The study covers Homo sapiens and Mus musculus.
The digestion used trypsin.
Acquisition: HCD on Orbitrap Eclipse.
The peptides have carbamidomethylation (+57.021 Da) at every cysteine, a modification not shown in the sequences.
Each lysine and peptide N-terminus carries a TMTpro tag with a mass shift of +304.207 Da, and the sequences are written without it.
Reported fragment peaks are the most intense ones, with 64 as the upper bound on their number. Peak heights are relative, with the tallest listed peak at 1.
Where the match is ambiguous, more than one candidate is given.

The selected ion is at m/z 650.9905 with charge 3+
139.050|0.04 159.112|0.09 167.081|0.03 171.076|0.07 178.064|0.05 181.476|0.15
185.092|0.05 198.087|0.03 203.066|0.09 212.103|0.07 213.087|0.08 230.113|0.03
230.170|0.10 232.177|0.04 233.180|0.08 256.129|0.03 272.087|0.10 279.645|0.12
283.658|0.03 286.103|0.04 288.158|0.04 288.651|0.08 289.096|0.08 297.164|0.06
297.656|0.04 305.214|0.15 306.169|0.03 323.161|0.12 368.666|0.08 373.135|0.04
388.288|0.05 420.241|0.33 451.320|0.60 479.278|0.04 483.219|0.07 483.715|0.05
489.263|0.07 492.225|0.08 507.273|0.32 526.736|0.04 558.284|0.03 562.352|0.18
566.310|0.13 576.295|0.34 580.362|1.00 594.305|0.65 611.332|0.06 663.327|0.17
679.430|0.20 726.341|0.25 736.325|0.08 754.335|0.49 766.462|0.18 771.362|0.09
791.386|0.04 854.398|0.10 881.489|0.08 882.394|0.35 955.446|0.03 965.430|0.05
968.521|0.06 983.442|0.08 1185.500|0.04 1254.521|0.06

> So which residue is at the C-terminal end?
The residue is lysine (K).

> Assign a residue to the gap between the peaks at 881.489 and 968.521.
Measured gap 87.032 versus residue mass 87.032: a match to serine (S).

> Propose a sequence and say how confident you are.
DSSCQTSN(deam)SVEK (0.99)

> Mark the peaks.
- internal SN(deam), 203.066
- internal QT-H2O, 212.103
- internal QT, 230.113
- internal CQ, 289.096
- cleaved tag, 305.214
- b1+, 420.241
- y1+, 451.320
- a2+, 479.278
- b2-H2O+, 489.263
- b2+, 507.273
- y2-H2O+, 562.352
- a3+, 566.310
- b3-H2O+, 576.295
- y2+, 580.362
- b3+, 594.305
- y3+, 679.430
- a4+, 726.341
- b4-H2O+, 736.325
- b4+, 754.335
- y4+, 766.462
- a5+, 854.398
- y5+, 881.489
- b5+, 882.394
- a6+, 955.446
- b6-H2O+, 965.430
- y6+, 968.521
- b6+, 983.442
- b8+, 1185.500
- b9-H2O+, 1254.521

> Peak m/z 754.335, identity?
The ion observed at m/z 754.335 is b4+. It represents the first 4 residues (DSSC), charge 1+.